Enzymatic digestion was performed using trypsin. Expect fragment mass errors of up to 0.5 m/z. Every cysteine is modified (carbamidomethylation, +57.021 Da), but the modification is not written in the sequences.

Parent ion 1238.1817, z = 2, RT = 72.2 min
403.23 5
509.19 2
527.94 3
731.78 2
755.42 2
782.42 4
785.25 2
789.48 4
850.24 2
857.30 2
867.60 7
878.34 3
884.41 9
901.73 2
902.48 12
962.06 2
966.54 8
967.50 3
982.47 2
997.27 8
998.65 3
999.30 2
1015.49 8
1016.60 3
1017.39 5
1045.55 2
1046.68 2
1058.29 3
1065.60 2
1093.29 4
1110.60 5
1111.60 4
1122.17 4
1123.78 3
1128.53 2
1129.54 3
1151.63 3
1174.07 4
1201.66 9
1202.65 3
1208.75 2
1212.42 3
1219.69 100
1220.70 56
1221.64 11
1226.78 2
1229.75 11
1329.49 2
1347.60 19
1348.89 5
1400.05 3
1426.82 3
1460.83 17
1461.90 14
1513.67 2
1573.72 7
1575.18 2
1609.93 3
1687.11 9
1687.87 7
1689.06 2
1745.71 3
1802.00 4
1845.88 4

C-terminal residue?
Arginine (R)

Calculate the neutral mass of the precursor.
Using (m/z − 1.00728) × 2, the mass is 2474.349 Da.

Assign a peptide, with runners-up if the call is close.
SQVETEDLILKPGVVHVIDIDR
Estimated confidence: secure, 98%

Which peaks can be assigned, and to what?
403.23 [y(3)], 789.48 [b(7)], 867.60 [y(7)], 884.41 [b(8)-H2O], 901.73 [y(16)^2], 902.48 [b(8)], 966.54 [y(8)], 967.50 [y(8) isotope], 998.65 [b(9)-NH3], 1015.49 [b(9)], 1065.60 [y(9)], 1110.60 [b(10)-H2O], 1128.53 [b(10)], 1201.66 [y(11)-H2O], 1219.69 [y(11)], 1220.70 [y(11) isotope], 1347.60 [y(12)], 1460.83 [y(13)], 1461.90 [y(13) isotope], 1687.11 [y(15)], 1802.00 [y(16)]